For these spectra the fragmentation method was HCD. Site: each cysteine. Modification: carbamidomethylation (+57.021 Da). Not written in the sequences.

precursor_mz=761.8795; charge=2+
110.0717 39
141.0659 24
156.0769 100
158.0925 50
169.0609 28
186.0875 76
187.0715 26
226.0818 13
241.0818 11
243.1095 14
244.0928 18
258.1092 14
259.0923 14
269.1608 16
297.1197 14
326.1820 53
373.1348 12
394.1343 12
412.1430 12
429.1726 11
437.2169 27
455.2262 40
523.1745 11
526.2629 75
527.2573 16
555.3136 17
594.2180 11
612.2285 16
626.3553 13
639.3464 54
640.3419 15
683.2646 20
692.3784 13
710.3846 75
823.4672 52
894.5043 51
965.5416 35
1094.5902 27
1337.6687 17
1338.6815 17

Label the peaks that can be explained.
156.0769 (y1 +H), 269.1608 (y2 +L), 326.1820 (y3 +G), 455.2262 (y4 +E), 526.2629 (y5 +A), 639.3464 (y6 +L), 710.3846 (y7 +A), 823.4672 (y8 +L), 894.5043 (y9 +A), 965.5416 (y10 +A), 1094.5902 (y11 +E), 1337.6687 (y14 +GGE), 186.0875 (b2 +NA), 243.1095 (b3 +G), 429.1726 (b5 +GE), 437.2169 (y4-H2O), 692.3784 (y7-H2O), 169.0609 (b2-NH3), 226.0818 (b3-NH3), 412.1430 (b5-NH3), 612.2285 (b7-NH3), 683.2646 (b8-NH3), 158.0925 (a2), 187.0715 (internal GE), 241.0818 (internal EE-H2O), 244.0928 (internal GGE), 258.1092 (internal AEG), 259.0923 (internal EE), 373.1348 (internal GGEE), 110.0717 (imm. H), 1338.6815 (y14 M+1)

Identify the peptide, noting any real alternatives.
NAGGEEAALALAEGLH
How sure: confident
Close rivals: none found